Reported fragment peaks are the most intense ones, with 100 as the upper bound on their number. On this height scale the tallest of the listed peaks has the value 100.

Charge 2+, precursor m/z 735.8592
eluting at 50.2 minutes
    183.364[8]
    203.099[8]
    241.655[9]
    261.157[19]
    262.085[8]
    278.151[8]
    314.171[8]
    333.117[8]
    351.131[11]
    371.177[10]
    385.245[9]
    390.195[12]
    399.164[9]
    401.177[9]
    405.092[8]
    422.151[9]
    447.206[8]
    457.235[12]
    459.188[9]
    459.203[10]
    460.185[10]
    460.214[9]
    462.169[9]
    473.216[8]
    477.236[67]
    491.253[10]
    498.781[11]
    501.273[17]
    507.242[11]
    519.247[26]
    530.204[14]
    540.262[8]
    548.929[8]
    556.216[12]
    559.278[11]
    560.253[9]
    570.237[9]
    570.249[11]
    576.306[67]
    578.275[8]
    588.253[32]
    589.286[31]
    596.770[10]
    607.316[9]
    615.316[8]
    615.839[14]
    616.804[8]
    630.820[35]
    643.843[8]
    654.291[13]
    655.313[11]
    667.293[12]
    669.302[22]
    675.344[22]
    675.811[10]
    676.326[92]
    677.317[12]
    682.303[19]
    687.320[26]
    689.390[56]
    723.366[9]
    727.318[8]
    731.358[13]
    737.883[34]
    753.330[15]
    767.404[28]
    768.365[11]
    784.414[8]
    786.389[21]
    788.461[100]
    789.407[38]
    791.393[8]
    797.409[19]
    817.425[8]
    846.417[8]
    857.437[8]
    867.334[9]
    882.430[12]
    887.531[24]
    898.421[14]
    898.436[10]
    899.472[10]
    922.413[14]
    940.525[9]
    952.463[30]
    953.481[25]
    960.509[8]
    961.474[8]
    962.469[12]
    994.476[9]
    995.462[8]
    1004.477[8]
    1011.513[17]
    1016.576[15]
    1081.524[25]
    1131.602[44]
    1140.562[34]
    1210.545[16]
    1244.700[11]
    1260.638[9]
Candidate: FLEEYLSSTPQ(deam)R (75%)
Marked peaks: 589.286 is y5 | 676.326 is y6 | 789.407 is y7 | 952.463 is y8 | 1081.524 is y9 | 1210.545 is y10 | 261.157 is b2 | 390.195 is b3 | 519.247 is b4 | 682.303 is b5 | 882.430 is b7 | 596.770 is y10-H2O++

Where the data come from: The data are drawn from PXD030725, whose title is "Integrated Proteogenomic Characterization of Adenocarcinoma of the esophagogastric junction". Sample species: Homo sapiens. Sample conditions: material: esophagogastric junction tissue. The peptides come from proteins digested with trypsin. Measured on autoflex.